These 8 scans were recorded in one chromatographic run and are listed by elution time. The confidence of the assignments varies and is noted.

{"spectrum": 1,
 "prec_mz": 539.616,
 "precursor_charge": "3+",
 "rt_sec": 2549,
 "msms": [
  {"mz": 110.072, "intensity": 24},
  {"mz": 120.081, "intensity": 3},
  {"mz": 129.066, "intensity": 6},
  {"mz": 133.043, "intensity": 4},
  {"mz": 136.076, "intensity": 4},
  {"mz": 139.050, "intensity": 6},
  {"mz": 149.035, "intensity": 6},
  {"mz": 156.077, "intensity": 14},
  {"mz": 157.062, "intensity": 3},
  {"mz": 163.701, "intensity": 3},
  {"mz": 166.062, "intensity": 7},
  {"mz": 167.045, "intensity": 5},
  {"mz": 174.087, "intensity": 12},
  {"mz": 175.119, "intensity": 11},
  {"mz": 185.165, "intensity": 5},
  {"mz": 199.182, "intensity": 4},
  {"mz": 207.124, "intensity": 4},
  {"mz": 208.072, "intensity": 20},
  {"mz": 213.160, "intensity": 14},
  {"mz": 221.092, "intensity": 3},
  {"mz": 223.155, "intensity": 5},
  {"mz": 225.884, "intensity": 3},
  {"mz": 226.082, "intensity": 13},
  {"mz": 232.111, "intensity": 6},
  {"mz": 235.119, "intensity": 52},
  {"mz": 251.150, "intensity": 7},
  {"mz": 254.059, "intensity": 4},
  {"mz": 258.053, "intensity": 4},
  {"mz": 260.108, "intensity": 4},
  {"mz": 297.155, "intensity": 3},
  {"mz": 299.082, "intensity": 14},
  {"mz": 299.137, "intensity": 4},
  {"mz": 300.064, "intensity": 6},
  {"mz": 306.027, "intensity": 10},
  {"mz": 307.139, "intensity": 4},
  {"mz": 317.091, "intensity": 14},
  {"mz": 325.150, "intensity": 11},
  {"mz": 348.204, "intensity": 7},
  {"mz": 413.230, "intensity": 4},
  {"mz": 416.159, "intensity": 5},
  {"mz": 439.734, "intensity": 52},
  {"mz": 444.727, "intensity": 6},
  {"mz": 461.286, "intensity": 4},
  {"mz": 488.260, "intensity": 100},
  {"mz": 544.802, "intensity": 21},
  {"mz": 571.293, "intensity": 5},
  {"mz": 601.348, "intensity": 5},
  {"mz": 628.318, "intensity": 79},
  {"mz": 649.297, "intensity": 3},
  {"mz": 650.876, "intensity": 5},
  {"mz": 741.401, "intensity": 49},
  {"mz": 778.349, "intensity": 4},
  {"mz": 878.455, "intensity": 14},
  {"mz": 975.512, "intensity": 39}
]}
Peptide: (ac)-NC(cam)VILPHIGSATHR (prob. 80%) / other (prob. 20%)
Annotation: 110.07 immonium H, 129.07 a1, 133.04 immonium C(cam), 157.06 b1, 175.12 y1, 185.17 internal-VI-CO, 207.12 internal-PH-CO, 213.16 internal-VI, 223.16 internal-HI-CO, 232.11 internal-C(cam)V-CO, 235.12 internal-PH, 251.15 internal-HI, 260.11 internal-C(cam)V, 299.08 b2-H2O, 300.06 b2-NH3, 317.09 b2, 348.20 internal-LPH, 413.23 y3, 416.16 b3, 439.73 y8^2+, 461.29 internal-ILPH, 488.26 y9^2+, 544.80 y10^2+, 571.29 y5, 601.35 y11^2+, 628.32 y6, 650.88 y12^2+, 741.40 y7, 878.46 y8, 975.51 y9

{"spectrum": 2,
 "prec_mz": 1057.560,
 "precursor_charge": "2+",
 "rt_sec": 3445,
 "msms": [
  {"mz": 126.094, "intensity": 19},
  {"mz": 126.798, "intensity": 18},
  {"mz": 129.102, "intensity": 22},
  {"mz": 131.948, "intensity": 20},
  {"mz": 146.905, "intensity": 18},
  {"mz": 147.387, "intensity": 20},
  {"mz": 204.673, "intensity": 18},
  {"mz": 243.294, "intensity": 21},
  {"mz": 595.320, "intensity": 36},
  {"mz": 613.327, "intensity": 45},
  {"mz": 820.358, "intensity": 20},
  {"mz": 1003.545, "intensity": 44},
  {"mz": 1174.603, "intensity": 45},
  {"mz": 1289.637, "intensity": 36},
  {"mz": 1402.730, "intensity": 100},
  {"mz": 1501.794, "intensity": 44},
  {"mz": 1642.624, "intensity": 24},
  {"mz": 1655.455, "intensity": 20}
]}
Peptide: AENGKLVIN(deam)GNPITIFQER (prob. 90%)
Annotation: 595.32 b6-H2O, 613.33 b6, 1003.55 y8, 1174.60 y10, 1289.64 y11, 1402.73 y12, 1501.79 y13

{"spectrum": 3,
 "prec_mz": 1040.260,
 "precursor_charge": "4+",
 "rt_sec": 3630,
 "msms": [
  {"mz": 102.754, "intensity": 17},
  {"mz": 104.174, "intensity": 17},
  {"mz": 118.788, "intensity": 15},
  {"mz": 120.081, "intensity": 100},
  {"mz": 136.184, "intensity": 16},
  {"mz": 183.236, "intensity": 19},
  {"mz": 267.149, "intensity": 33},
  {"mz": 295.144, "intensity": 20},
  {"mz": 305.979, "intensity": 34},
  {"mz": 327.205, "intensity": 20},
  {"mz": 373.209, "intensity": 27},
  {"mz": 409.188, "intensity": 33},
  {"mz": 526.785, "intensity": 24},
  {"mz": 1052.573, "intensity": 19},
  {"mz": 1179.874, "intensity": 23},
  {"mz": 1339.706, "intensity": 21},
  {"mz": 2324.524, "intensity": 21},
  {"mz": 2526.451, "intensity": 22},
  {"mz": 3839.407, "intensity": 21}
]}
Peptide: FFNVLTTNTDGKIEFISTM(ox)EGYKYPVYGVQWHPEK picked at isotope +3 (prob. 30%) / FFNVLTTN(deam)TDGKIEFISTM(ox)EGYKYPVYGVQWHPEK picked at isotope +2 (prob. 15%) / FFNVLTTNTDGKIEFISTMEGYKYPVYGVQW(ox)HPEK picked at isotope +3 (prob. 5%) / other (prob. 50%)
Annotation (top candidate): 120.08 immonium F, 267.15 a2, 295.14 b2, 327.21 internal-NVL, 373.21 y3, 409.19 b3, 1339.71 y11

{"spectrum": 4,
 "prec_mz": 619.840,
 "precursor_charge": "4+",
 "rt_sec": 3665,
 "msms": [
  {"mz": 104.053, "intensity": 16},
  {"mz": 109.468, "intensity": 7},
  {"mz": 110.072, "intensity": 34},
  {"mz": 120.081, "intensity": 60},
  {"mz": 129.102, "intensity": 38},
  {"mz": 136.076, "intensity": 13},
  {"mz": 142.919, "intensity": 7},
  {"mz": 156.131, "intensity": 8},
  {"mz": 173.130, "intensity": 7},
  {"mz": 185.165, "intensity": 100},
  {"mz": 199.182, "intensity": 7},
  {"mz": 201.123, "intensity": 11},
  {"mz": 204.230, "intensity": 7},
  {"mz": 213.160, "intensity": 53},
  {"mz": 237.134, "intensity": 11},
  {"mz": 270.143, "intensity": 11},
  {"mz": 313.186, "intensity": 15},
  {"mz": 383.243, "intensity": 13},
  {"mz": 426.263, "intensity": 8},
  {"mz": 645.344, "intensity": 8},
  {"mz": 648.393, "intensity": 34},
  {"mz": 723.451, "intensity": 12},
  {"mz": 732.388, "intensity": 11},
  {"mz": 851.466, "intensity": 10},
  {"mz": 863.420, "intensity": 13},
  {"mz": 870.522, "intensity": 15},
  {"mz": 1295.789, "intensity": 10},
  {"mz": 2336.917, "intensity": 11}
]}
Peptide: VILSSSTSC(cam)LMPSKLFAGLVHVK picked at isotope +2 (prob. 60%) / other (prob. 40%)
Annotation: 104.05 immonium M, 110.07 immonium H, 120.08 immonium F, 129.10 y1-H2O, 173.13 internal-LS-CO, 185.17 a2, 201.12 internal-LS, 213.16 b2, 237.13 internal-VH, 313.19 internal-PSK, 383.24 y3, 648.39 y12^2+, 723.45 y7, 870.52 y8, 1295.79 y12

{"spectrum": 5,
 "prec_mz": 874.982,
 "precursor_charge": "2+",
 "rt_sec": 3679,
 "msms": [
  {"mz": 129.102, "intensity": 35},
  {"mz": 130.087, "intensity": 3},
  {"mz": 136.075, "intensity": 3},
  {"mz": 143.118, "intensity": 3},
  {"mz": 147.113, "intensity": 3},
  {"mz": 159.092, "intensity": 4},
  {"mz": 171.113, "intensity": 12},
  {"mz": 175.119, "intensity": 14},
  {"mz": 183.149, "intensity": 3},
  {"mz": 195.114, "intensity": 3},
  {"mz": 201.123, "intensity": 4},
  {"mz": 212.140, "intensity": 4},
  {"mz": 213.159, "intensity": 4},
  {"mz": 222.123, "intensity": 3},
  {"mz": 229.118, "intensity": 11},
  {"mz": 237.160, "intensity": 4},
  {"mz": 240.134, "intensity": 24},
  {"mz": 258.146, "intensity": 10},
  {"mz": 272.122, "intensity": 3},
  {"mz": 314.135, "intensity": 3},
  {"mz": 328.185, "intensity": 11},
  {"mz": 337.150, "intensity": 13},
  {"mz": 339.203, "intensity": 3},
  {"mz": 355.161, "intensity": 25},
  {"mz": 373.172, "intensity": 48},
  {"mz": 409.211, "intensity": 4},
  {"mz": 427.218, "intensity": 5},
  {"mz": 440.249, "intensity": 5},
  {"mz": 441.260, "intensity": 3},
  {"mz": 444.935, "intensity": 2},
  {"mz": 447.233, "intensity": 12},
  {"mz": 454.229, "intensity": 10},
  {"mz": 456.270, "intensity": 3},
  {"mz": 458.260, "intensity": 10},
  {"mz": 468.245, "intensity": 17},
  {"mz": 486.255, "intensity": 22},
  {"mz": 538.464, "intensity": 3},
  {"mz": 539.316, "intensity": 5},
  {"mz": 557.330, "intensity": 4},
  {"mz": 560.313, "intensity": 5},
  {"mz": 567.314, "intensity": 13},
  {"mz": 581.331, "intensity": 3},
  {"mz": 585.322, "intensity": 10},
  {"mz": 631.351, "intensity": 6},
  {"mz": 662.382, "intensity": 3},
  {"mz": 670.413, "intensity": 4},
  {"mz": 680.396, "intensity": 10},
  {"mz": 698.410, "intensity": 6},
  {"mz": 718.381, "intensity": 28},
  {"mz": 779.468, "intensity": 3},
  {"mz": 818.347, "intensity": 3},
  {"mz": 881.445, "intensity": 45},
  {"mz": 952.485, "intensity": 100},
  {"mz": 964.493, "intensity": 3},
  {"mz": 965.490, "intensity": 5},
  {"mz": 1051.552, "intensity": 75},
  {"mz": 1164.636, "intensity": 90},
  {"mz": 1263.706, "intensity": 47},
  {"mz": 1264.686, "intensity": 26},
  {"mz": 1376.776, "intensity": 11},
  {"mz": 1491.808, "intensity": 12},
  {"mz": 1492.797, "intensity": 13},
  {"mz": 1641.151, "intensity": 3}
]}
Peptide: (ac)-SKDIVLVAYSALGSQR (prob. 75%) / SK(ac)DIVLVAYSALGSQR (prob. 15%)
The fragments leave the site open.
Annotation (top candidate): 136.08 immonium Y, 143.12 internal-VA-CO, 171.11 internal-VA, 175.12 y1, 201.12 internal-DI-CO, 213.16 internal-IV, 229.12 internal-DI, 240.13 b2-H2O, 258.15 b2, 328.19 internal-DIV, 355.16 b3-H2O, 373.17 b3, 447.23 y4, 458.26 a4, 468.25 b4-H2O, 486.26 b4, 557.33 a5, 560.31 y5, 567.31 b5-H2O, 585.32 b5, 631.35 y6, 670.41 a6, 680.40 b6-H2O, 698.41 b6, 718.38 y7, 779.47 b7-H2O, 881.45 y8, 952.49 y9, 1051.55 y10, 1164.64 y11, 1263.71 y12, 1376.78 y13, 1491.81 y14

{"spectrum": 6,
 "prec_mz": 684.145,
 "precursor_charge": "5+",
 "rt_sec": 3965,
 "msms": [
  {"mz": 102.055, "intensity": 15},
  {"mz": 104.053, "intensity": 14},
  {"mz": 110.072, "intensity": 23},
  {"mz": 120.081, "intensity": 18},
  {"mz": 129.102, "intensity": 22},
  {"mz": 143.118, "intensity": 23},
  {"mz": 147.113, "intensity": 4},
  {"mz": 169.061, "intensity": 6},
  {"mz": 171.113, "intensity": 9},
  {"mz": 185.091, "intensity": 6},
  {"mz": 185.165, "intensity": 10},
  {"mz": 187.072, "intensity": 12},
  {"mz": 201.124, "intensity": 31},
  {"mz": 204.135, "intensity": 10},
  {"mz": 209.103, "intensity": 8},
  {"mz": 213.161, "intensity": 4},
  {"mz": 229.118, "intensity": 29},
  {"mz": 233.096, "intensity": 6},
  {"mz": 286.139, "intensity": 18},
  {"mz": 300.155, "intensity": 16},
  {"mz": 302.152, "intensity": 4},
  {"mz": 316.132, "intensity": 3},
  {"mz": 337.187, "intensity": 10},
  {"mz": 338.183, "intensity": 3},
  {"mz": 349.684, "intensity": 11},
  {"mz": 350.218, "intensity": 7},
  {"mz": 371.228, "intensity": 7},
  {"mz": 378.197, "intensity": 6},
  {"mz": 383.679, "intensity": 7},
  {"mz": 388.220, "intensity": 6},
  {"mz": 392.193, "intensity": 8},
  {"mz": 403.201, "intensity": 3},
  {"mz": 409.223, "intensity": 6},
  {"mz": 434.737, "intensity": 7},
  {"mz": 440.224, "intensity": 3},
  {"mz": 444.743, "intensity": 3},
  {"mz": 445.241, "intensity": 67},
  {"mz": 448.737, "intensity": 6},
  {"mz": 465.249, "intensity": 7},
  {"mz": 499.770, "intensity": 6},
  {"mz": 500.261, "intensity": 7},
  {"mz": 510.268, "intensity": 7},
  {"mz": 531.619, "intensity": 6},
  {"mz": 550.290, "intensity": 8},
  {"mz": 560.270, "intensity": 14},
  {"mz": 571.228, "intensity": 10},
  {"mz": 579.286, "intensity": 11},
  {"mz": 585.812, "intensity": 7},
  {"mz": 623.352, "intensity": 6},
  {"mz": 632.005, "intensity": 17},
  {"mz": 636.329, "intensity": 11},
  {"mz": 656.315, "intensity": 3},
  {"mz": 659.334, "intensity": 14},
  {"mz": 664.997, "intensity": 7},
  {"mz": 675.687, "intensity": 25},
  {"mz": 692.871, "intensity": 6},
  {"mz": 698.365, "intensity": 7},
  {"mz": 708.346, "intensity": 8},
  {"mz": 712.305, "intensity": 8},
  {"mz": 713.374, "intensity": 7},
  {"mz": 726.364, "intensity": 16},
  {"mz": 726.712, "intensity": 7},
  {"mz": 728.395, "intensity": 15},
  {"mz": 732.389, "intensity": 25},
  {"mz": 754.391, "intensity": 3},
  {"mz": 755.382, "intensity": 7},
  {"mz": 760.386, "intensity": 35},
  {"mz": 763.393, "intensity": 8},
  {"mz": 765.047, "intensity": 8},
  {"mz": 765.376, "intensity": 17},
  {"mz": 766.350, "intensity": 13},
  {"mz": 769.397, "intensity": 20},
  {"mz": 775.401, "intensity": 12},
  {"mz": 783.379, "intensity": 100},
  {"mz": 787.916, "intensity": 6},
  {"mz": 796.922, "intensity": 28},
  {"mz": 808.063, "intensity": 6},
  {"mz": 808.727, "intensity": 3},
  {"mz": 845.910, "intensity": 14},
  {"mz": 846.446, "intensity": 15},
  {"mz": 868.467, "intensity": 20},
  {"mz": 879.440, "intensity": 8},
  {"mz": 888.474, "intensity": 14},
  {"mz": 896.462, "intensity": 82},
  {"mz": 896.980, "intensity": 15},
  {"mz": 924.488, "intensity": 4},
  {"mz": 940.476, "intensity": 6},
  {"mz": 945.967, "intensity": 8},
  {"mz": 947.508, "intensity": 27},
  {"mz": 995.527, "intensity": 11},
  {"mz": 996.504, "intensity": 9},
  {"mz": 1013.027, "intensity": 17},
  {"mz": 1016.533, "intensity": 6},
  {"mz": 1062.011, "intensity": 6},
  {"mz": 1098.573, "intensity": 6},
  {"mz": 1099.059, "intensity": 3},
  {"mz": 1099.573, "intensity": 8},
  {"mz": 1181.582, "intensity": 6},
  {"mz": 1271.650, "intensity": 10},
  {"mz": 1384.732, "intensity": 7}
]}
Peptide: VIHDNFGIVEGLMTTVHAITAT(ph)QKTVDGPSGK (prob. 95%)
Annotation: 102.06 immonium E, 104.05 immonium M, 110.07 immonium H, 120.08 immonium F, 129.10 y1-H2O, 143.12 internal-GI-CO, 147.11 y1, 169.06 internal-EG-H2O, 171.11 internal-GI, 185.09 internal-PS, 185.17 a2, 187.07 internal-EG, 201.12 internal-TV, 204.14 y2, 209.10 internal-HA, 213.16 b2, 229.12 internal-VE, 233.10 internal-MT, 286.14 internal-VEG, 300.16 internal-EGL, 302.15 internal-GLM, 338.18 internal-TVH, 350.22 b3, 383.68 b7-NH3^2+, 388.22 y4, 392.19 b7^2+, 403.20 internal-GLMT, 440.22 b8-NH3^2+, 444.74 y9^2+, 445.24 y5, 448.74 b8^2+, 465.25 b4, 499.77 y10-H2O^2+, 500.26 y10-NH3^2+, 550.29 y11-H3PO4^2+, 560.27 y6, 579.29 b5, 585.81 y12-H3PO4^2+, 636.33 y13-H3PO4^2+, 659.33 y7, 692.87 y14-H3PO4^2+, 698.37 a6, 708.35 y20^3+, 713.37 b13^2+, 726.36 b6, 728.40 y15-H3PO4^2+, 755.38 b14-NH3^2+, 760.39 y8, 765.05 y22^3+, 765.38 b7-H2O, 766.35 b7-NH3, 783.38 b7, 796.92 y16-H3PO4^2+, 808.06 y23^3+, 845.91 y16^2+, 846.45 y17-H3PO4^2+, 868.47 a8, 879.44 b8-NH3, 888.47 y9, 896.46 b8, 896.98 y18-H3PO4^2+, 945.97 y18^2+, 947.51 y19-H3PO4^2+, 995.53 b9, 996.50 y19^2+, 1013.03 y20-H3PO4^2+, 1016.53 y10, 1062.01 y20^2+, 1099.57 y11-H3PO4, 1181.58 b11, 1271.65 y13-H3PO4, 1384.73 y14-H3PO4

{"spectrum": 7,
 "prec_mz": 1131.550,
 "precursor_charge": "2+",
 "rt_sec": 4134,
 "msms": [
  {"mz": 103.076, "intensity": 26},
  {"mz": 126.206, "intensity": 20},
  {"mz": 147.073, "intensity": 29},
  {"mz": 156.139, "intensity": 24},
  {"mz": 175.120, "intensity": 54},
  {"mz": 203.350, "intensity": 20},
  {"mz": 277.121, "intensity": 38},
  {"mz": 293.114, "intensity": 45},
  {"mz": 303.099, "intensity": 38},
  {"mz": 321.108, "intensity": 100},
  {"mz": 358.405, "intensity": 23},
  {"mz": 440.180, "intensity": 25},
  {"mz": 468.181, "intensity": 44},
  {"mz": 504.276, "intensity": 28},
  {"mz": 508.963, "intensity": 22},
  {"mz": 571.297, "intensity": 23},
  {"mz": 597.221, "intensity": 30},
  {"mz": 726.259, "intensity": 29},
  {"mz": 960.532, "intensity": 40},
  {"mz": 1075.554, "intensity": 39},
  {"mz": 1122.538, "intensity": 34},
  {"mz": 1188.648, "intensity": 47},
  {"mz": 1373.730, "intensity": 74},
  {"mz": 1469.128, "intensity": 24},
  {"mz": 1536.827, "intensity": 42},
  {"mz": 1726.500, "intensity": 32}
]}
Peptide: (ac)-DYFEEYGKIDTIEIITDR (prob. 90%)
Annotation: 175.12 y1, 277.12 internal-FE, 293.11 a2, 303.10 b2-H2O, 321.11 b2, 440.18 a3, 468.18 b3, 504.28 y4, 597.22 b4, 726.26 b5, 960.53 y8, 1075.55 y9, 1122.54 parent-H2O^2+, 1188.65 y10, 1536.83 y13

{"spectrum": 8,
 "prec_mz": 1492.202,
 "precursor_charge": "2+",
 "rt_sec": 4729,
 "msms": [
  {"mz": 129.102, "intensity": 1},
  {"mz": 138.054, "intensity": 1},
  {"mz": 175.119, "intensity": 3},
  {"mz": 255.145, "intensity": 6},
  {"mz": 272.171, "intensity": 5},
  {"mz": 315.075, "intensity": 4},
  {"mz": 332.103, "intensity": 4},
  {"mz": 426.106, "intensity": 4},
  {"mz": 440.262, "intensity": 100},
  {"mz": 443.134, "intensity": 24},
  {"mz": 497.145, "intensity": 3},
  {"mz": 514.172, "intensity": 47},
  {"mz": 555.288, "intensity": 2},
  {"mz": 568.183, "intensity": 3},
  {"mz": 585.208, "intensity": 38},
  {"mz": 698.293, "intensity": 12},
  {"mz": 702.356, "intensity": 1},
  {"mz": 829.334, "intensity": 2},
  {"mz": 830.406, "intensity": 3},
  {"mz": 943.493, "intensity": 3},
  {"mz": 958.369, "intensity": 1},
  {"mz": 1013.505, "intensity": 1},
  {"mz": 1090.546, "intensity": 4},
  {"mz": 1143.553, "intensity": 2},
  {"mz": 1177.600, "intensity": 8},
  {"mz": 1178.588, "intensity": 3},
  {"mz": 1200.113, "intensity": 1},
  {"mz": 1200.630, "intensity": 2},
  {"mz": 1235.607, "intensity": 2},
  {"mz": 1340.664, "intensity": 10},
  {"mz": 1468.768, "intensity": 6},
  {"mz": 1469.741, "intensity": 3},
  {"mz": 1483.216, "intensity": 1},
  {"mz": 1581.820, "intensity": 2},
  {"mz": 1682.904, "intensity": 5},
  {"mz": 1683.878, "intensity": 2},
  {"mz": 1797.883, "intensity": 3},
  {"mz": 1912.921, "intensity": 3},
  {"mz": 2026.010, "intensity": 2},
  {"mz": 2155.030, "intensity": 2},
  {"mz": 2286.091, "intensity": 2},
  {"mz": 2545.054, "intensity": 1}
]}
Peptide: C(pyrocam)GNQAAIMELDDTLKYSFLQFDPAPR (prob. 70%) / other (prob. 30%)
Annotation: 175.12 y1, 255.15 y2-NH3, 272.17 y2, 315.08 b3, 426.11 b4-NH3, 440.26 y4, 443.13 b4, 497.15 b5-NH3, 514.17 b5, 555.29 y5, 568.18 b6-NH3, 585.21 b6, 698.29 b7, 702.36 y6, 829.33 b8, 830.41 y7, 943.49 y8, 958.37 b9, 1013.51 y17^2+, 1090.55 y9, 1143.55 y19^2+, 1177.60 y10, 1200.11 y20^2+, 1235.61 y21^2+, 1340.66 y11, 1468.77 y12, 1483.22 parent-H2O^2+, 1581.82 y13, 1682.90 y14, 1797.88 y15, 1912.92 y16, 2026.01 y17, 2155.03 y18, 2286.09 y19

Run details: Sample origin: Homo sapiens. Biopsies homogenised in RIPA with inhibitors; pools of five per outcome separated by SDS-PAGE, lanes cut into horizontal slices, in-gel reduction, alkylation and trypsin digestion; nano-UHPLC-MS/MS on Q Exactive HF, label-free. Sample conditions: run type: fraction series; material: kidney cortex biopsy, pooled; fraction: gel slice 16. Enzyme used for proteolysis: trypsin. The instrument used was Q Exactive HF.